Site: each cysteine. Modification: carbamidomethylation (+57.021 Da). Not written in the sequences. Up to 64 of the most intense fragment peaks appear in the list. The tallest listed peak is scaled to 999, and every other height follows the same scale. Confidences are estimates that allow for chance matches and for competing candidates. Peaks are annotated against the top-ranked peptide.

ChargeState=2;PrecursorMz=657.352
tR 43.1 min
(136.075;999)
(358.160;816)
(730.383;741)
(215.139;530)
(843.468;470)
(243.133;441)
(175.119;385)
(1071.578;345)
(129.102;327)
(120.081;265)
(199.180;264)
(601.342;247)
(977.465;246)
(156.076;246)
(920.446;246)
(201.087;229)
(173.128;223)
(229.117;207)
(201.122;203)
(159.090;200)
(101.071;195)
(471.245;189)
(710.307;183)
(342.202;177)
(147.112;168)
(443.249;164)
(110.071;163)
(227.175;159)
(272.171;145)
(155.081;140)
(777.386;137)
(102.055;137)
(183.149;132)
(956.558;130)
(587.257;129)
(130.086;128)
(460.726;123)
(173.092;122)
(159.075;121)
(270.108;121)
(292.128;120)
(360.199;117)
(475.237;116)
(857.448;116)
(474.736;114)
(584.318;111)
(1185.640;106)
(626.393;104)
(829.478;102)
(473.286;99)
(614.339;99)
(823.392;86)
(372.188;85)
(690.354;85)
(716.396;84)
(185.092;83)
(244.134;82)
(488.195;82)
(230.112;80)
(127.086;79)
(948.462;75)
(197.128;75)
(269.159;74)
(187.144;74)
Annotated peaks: 175.12 -> y1+, 360.20 -> y3+, 473.29 -> y4+, 601.34 -> y5+, 730.38 -> y6+, 843.47 -> y7+, 956.56 -> y8+, 1071.58 -> y9+, 243.13 -> b2+, 358.16 -> b3+, 471.25 -> b4+, 215.14 -> a2+, 443.25 -> a4+, 342.20 -> internal DLI, 101.07 -> imm(Q), 102.06 -> imm(E)
Matches:
1. LEDLIEQLNAR: 0.90
Calculated monoisotopic mass: 1312.6987 Da; Explained intensity: 40%; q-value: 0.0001; Source protein: La protein 1 (LA1, Q93ZV7); Protein positions: 106-116; Protein's organism: Arabidopsis thaliana; Precursor neutral mass: 1312.689 Da

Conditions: Taxonomy: Arabidopsis thaliana. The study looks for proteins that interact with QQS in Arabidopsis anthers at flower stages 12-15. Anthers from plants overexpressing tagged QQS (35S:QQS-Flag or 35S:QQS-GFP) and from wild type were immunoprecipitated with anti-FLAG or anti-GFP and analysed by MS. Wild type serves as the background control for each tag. Experimental condition: material: anthers; time: flower stage 12-15; genotype: QQS overexpression (35S:QQS-GFP); extract: anti-GFP immunoprecipitation. Protease for the digest: trypsin. The instrument was LTQ, and the fragmentation method was HCD.